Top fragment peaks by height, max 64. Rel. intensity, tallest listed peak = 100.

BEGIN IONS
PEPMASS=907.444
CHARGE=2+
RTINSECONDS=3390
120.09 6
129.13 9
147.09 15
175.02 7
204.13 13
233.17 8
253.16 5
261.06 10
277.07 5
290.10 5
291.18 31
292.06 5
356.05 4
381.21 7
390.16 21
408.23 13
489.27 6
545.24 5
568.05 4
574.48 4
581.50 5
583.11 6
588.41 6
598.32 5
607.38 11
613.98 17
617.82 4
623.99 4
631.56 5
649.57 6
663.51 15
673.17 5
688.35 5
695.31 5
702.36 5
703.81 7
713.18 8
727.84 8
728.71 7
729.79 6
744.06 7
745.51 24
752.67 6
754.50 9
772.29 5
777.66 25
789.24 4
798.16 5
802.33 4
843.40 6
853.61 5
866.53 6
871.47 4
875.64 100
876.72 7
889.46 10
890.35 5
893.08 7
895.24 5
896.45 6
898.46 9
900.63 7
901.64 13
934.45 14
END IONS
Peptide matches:
1. FIM[+15.9949]ESGAKGC[+57.0215]EVVVSGK (0.99)
Modified residues: oxidation on M3 and carbamidomethylation on C10 | Monoisotopic mass: 1812.8750 Da | Share of listed intensity explained: 34% | Backbone bonds with an ion: 8 of 16 | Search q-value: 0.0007 | Source protein: Small ribosomal subunit protein uS3 (Rps3, P62908)
Fragment ions: 129.13 is y1-18; 147.09 is y1; 204.13 is y2; 233.17 is a2; 261.06 is b2; 291.18 is y3; 390.16 is b3-18 or y4; 408.23 is b3; 489.27 is y5; 588.41 is y6; 613.98 is b11^2; 663.51 is b12^2; 777.66 is y15^2; 898.46 is prec-18^2; 934.45 is y9

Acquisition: Biological source: Mus musculus. Proteolysis was carried out with trypsin. Acquisition details: instrument Orbitrap Fusion Lumos, fragmentation HCD. MS2 resolution: low (0.5 m/z tolerance).